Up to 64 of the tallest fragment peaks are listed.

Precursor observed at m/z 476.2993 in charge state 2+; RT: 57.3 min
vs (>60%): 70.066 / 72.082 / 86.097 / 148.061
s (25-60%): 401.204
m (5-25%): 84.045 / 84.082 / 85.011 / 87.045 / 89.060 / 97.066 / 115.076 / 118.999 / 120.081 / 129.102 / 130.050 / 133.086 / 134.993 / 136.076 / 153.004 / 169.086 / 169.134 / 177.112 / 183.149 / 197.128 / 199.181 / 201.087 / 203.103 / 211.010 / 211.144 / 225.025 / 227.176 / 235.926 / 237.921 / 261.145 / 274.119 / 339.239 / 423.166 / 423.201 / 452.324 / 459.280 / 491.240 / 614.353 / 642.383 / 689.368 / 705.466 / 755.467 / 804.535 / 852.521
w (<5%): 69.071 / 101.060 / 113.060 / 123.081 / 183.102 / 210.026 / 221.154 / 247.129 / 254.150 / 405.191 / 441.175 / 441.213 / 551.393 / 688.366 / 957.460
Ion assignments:
- 148.061: y1
- 247.129: y2
- 401.204: y4
- 642.383: y6
- 755.467: y7
- 852.521: y8
- 197.128: b2
- 551.393: b5
- 705.466: b7
- 804.535: b8
- 130.050: y1-H2O
- 211.144: b4-NH3 2+
- 169.134: a2
- 254.150: PGV internal
- 339.239: PIK internal
- 452.324: PIKI internal
- 70.066: imm(P)
- 72.082: imm(V)
- 84.045: imm(E-H2O)
- 84.082: imm(K-NH3)
- 86.097: imm(L/I)
Sequence: VPIKIPGVE (confidence 99%)
Elemental formula: C45H78N10O12
Monoisotopic mass: 950.5801 Da
Precursor error: +4.2 ppm
Explained intensity: 58%
Cleavages seen: 6 of 8
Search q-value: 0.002
Protein: DNA sliding clamp PCNA (GEV33_011789, A0A8J6HB18)
Residues: 570-578
Species: Tenebrio molitor
Observed mass: 950.584 Da
Residues whose order the peaks leave open: K4-I5, P6-G7

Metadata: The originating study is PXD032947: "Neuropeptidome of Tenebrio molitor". Derived from Tenebrio molitor. CNS tissue extracts, partly reduced, carbamidomethylated and digested with Lys-C and trypsin; desalted on SDB-RPS StageTips; nanoLC on in-house 50 cm C18 column (formic acid/acetonitrile gradient) coupled to Q Exactive Plus. The peptides under study were measured in the absence of a protease digestion step.